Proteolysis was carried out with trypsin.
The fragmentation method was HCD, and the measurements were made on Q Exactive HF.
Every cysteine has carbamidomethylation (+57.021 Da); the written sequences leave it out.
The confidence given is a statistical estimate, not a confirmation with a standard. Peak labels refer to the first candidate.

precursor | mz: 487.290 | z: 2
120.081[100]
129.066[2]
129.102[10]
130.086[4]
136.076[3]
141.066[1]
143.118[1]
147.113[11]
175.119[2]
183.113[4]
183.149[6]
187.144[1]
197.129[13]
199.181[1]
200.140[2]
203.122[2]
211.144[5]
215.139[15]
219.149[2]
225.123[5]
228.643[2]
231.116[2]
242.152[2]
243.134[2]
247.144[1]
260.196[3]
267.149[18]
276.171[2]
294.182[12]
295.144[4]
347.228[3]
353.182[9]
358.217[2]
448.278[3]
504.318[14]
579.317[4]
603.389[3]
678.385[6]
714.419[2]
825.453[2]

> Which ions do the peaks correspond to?
147.11 -> y1; 294.18 -> y2; 504.32 -> y4; 603.39 -> y5; 243.13 -> b2; 129.10 -> y1-H2O; 130.09 -> y1-NH3; 276.17 -> y2-H2O; 714.42 -> y6-NH3; 225.12 -> b2-H2O; 353.18 -> b3-H2O; 215.14 -> a2; 183.15 -> internal PI-CO; 197.13 -> internal VP; 211.14 -> internal PI; 242.15 -> internal LQ; 120.08 -> F immonium

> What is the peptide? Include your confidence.
ELQVPIFK (secure, 99%)
Likely also present: FFVMTSLK/2 at m/z 486.77, with 260.20 -> y2; 295.14 -> b2; 347.23 -> y3; 448.28 -> y4; 579.32 -> y5; 678.39 -> y6; 825.45 -> y7